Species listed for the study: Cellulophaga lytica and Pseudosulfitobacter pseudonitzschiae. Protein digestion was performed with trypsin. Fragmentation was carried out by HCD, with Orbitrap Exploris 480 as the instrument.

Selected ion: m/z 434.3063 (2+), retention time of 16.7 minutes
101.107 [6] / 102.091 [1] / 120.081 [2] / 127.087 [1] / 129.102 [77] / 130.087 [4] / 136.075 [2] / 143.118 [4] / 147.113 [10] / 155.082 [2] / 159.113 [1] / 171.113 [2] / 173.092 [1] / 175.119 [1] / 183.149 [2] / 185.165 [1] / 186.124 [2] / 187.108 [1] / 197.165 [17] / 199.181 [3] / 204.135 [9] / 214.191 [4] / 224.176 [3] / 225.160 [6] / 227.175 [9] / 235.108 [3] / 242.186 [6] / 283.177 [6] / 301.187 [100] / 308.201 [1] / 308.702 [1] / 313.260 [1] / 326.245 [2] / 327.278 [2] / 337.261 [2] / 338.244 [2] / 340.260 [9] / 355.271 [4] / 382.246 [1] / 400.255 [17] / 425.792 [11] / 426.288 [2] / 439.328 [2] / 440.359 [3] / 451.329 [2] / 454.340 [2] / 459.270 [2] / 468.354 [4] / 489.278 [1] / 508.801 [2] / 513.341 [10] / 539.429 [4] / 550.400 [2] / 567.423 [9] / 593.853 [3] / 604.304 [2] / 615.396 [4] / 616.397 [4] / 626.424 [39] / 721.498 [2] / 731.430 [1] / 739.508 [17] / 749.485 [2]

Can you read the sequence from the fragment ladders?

The neutral mass is 866.598 Da for the 2+ precursor at m/z 434.3063.

y fragments, read from the C-terminus, starting with one water and one proton (19.018):
y1 147.113: +128.095 = K
y2 204.135: +57.022 = G
y3 301.187: +97.052 = P
y4 400.255: +99.068 = V
y5 513.341: +113.086 = L/I
y6 626.424: +113.083 = L/I
y7 739.508: +113.084 = L/I
Difference between MH+ and the last y ion: 128.10 = K

b series, reading in from the N-terminus, initial value a proton (1.007):
b2 242.186: +241.179 = maybe K + L/I; order not shown
b3 355.271: +113.085 = L/I
b4 468.354: +113.083 = L/I
b5 567.423: +99.069 = V
b7 721.498: +154.075 = maybe G + P; order not shown
Beyond the last b ion, up to the whole peptide (MH+, less water): 128.10 = K

Peptide: KIIIVPGK | calculated mass: 866.595 Da. The steps do not tell L from I, so the letters chosen there are not shown by the ladders.

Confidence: secure, 99%
What each peak is:
mz,ion
301.187,y3
129.102,y1-H2O
626.424,y6
739.508,y7
400.255,y4
425.792,p-NH3++
513.341,y5
147.113,y1
567.423,b5
340.260,internal III
204.135,y2
227.175,internal II
242.186,b2
283.177,y3-H2O
225.160,b2-NH3
101.107,a1
539.429,a5
130.087,y1-NH3
355.271,b3
214.191,a2
468.354,b4
224.176,b2-H2O
199.181,internal II-CO
440.359,a4
338.244,b3-NH3
451.329,b4-NH3
337.261,b3-H2O
326.245,internal IIV
550.400,b5-NH3
439.328,internal IIIV
186.124,y2-H2O
327.278,a3
721.498,b7
155.082,internal PG
382.246,y4-H2O
127.087,internal PG-CO
187.108,y2-NH3